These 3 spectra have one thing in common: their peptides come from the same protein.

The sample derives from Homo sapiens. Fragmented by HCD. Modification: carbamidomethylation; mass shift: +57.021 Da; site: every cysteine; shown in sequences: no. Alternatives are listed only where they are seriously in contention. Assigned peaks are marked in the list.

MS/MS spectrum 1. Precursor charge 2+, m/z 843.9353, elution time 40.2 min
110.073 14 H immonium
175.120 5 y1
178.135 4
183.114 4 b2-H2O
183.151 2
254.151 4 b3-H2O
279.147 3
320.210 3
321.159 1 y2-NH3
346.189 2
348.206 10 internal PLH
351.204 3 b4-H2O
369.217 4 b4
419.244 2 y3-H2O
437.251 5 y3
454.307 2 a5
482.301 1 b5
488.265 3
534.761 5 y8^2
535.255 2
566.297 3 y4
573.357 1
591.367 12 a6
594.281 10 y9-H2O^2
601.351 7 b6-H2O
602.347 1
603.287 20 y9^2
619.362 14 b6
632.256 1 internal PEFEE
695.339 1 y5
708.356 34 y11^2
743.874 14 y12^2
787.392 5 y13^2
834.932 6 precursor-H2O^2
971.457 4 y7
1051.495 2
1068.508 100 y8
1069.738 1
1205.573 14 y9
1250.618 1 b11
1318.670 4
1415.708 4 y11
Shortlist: {"LSAPLHPEFEEVYR": "firm, 99%"}

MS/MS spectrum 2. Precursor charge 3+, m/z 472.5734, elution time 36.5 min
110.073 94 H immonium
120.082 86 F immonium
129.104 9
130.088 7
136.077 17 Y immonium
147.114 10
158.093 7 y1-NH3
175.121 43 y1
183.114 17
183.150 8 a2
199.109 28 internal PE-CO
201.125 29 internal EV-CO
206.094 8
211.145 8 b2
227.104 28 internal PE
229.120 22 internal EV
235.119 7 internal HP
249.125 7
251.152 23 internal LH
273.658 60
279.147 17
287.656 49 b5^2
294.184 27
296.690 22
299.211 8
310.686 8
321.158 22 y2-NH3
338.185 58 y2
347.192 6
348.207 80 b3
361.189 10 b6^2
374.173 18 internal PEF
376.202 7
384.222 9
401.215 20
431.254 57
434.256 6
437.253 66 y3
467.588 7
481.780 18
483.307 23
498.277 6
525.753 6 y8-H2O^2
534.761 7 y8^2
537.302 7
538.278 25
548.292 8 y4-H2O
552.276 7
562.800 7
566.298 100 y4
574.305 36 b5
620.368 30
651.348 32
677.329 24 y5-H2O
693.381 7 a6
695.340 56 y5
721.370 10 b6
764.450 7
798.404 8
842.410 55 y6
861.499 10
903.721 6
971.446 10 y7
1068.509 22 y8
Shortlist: {"PLHPEFEEVYR": "firm, 99%"}

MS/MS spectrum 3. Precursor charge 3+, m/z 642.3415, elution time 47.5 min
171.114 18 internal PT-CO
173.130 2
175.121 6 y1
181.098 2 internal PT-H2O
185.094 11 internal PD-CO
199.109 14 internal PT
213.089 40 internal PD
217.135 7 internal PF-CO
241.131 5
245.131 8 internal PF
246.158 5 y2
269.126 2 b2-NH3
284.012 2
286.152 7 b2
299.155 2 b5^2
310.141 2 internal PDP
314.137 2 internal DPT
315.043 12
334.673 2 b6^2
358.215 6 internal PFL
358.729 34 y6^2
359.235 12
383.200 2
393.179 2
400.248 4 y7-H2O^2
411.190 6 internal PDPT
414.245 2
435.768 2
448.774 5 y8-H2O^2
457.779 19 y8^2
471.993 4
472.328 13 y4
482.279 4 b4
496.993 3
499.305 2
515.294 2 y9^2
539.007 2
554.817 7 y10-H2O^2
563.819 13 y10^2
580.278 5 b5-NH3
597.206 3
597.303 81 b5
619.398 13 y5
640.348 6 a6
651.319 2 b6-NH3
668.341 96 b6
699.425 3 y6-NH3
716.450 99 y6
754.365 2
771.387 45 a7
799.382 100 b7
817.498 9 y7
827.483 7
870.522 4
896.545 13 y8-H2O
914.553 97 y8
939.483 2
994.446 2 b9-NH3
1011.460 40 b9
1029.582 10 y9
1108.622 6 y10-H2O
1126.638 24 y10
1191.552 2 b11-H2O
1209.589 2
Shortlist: {"REPVDAMPDPTPFLLAR": "firm, 99%"}

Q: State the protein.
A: Coiled-coil domain-containing protein 92 (CCDC92, Q53HC0).

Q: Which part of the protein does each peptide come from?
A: LSAPLHPEFEEVYR (210-223), PLHPEFEEVYR (213-223), REPVDAMPDPTPFLLAR (234-250).

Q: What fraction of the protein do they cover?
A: 31 of 331 residues covered (9%).